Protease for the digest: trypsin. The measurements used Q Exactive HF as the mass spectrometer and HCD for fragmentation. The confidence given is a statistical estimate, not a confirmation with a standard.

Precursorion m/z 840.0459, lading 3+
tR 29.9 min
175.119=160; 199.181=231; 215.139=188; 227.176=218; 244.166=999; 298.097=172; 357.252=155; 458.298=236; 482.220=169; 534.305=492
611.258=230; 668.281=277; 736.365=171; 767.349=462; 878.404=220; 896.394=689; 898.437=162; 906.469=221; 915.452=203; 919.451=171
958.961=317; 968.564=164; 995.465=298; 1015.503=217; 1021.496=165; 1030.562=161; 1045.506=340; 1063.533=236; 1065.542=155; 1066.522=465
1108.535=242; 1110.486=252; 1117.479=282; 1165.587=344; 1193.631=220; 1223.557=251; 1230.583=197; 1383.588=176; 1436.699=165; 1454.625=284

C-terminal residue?
Lysine (K)

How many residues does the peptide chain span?
Number of residues: 22.

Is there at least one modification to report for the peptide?
Yes, list carbamidomethylation on C2, carbamidomethylation on C11 and oxidation on M16.

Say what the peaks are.
244.166 y2, 896.394 b8, 767.349 b7, 995.465 b9, 668.281 b6, 1110.486 b10, 458.298 y4, 1063.533 y9, 611.258 b5, 215.139 int TI, 298.097 b2, 482.220 b4, 357.252 y3

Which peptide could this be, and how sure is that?
HC(+57.02)IAEGVEVDC(+57.02)GQDEM(+15.99)TITLPK (near certain, 99%)

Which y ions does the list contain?
y2, y3, y4 and y9.

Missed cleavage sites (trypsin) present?
It has none.

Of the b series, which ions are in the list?
b2, b4, b5, b6, b7, b8, b9 and b10.